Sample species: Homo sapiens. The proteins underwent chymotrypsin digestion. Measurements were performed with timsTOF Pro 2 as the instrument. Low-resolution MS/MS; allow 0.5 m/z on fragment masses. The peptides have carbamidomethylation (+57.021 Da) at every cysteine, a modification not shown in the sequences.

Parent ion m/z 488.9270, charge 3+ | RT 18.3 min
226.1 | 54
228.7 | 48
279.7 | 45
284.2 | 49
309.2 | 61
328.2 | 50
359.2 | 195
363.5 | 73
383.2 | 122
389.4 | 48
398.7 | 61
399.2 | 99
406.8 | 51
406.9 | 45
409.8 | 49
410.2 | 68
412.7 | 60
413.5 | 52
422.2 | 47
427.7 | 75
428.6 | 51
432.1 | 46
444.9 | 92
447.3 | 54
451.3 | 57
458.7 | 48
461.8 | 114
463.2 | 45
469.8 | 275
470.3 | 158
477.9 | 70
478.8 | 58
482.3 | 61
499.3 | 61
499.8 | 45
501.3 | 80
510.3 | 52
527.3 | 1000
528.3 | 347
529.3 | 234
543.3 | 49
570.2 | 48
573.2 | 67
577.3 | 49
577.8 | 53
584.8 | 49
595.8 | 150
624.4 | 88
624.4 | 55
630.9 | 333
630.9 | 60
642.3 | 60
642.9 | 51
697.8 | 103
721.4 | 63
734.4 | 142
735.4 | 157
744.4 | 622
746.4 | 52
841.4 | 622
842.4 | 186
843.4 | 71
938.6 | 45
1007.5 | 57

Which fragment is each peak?
744.4 y_6
841.4 y_7
938.6 y_8
469.8 y_8++
359.2 b_3
228.7 b_4++
527.3 b_5
624.4 b_6
721.4 b_7
409.8 b_8++
630.9 b_12++
510.3 b_5-NH3
528.3 b_5 iso1
842.4 y_7 iso1

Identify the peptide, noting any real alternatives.
KVMPAPPPKENAW (0.99)

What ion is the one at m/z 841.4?
m/z 841.4 = y_7; the last 7 residues (PPKENAW), charge 1+.

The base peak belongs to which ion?
m/z 527.3 represents b_5, namely the first 5 residues (KVMPA), charge 1+.

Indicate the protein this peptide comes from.
Eukaryotic translation initiation factor 4B (EIF4B, P23588), residues 472 to 484.

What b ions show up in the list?
b3, b4, b5, b6, b7, b8 and b12.